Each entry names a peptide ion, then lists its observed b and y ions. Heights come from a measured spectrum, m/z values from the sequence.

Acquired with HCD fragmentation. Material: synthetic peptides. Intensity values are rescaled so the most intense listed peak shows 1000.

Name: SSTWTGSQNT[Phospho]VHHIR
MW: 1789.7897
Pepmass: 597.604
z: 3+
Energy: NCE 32
"mass/charge","INTENSITY","Ion"
"175.071","250","b2"
"175.119","360","y1"
"281.664","130","y4++"
"288.203","270","y2"
"331.198","90","y5++"
"425.262","680","y3"
"562.321","960","y4"
"586.272","170","y9++"
"614.783","470","y10++"
"661.389","310","y5"
"665.307","1000","y11++"
"758.346","220","y12++"
"808.870","80","y13++"
"956.446","60","y7"
$$$$

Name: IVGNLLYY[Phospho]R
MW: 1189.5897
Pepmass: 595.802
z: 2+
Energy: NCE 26
"mass/charge","INTENSITY","Ion"
"175.119","30","y1"
"213.160","320","b2"
"270.181","50","b3"
"384.224","120","b4"
"418.149","70","y2"
"461.215","10","y6++"
"489.726","20","y7++"
"497.308","90","b5"
"539.260","90","y8++"
"581.212","320","y3"
"610.392","20","b6"
"694.296","490","y4"
"807.380","160","y5"
"921.423","80","y6"
"978.444","1000","y7"
"1077.513","110","y8"
$$$$

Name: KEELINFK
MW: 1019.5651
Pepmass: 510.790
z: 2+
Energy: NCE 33
"mass/charge","INTENSITY","Ion"
"147.113","1000","y1"
"258.145","389","b2"
"294.181","917","y2"
"387.187","83","b3"
"408.224","555","y3"
"500.271","194","b4"
"521.308","305","y4"
"613.356","111","b5"
"634.392","250","y5"
"727.398","278","b6"
"763.435","639","y6"
"874.467","222","b7"
"892.477","805","y7"
$$$$